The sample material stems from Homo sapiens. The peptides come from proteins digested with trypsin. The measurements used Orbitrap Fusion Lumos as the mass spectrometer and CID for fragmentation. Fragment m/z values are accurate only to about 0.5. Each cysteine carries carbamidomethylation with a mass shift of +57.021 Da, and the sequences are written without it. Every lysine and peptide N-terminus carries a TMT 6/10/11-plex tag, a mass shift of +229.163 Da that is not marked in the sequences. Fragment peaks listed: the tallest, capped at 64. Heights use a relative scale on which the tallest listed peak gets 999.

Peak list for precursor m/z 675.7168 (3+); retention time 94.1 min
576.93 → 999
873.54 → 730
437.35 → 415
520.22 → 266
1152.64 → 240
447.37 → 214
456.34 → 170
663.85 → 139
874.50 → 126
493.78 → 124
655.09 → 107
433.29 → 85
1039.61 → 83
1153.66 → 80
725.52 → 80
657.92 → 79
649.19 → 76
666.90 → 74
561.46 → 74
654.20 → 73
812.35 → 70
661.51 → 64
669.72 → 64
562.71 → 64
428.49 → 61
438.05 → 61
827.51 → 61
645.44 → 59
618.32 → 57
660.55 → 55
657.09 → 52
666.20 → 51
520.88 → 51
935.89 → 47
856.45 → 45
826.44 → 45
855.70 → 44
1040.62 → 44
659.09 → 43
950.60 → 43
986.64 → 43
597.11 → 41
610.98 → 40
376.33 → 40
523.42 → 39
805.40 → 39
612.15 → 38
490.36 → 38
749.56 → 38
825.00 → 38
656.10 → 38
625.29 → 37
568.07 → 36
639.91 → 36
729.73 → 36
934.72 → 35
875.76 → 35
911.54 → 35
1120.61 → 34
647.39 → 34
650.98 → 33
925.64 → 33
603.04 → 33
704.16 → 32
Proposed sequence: DSPPVSVQIPTGQNK, probability 99%
Theoretical neutral mass: 2024.1308 Da
Precursor error: -1.1 ppm
Explained intensity: 62%
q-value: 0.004
Organism: Homo sapiens
Order not shown by the fragments: D1-V5, S6-V7, P10-G12
Assigned peaks:
576.93 → 999 = b9²⁺
873.54 → 730 = y6
437.35 → 415 = y6²⁺
520.22 → 266 = b8²⁺
1152.64 → 240 = b9
447.37 → 214 = b7-H2O²⁺
456.34 → 170 = b7²⁺
663.85 → 139 = none
874.50 → 126 = y6 13C
493.78 → 124 = y7²⁺
655.09 → 107 = none
433.29 → 85 = none
1039.61 → 83 = b8
1153.66 → 80 = b9 13C
725.52 → 80 = b5
657.92 → 79 = none
649.19 → 76 = none
666.90 → 74 = none
561.46 → 74 = none
654.20 → 73 = none
812.35 → 70 = none
661.51 → 64 = none
669.72 → 64 = none
562.71 → 64 = none
428.49 → 61 = none
438.05 → 61 = none
827.51 → 61 = none
645.44 → 59 = none
618.32 → 57 = y3
660.55 → 55 = none
657.09 → 52 = none
666.20 → 51 = none
520.88 → 51 = none
935.89 → 47 = none
856.45 → 45 = none
826.44 → 45 = none
855.70 → 44 = none
1040.62 → 44 = b8 13C
659.09 → 43 = none
950.60 → 43 = none
986.64 → 43 = y7
597.11 → 41 = none
610.98 → 40 = none
376.33 → 40 = y1
523.42 → 39 = none
805.40 → 39 = none
612.15 → 38 = none
490.36 → 38 = y2
749.56 → 38 = none
825.00 → 38 = none
656.10 → 38 = none
625.29 → 37 = none
568.07 → 36 = none
639.91 → 36 = none
729.73 → 36 = none
934.72 → 35 = none
875.76 → 35 = none
911.54 → 35 = b7
1120.61 → 34 = none
647.39 → 34 = none
650.98 → 33 = y10²⁺
925.64 → 33 = none
603.04 → 33 = none
704.16 → 32 = none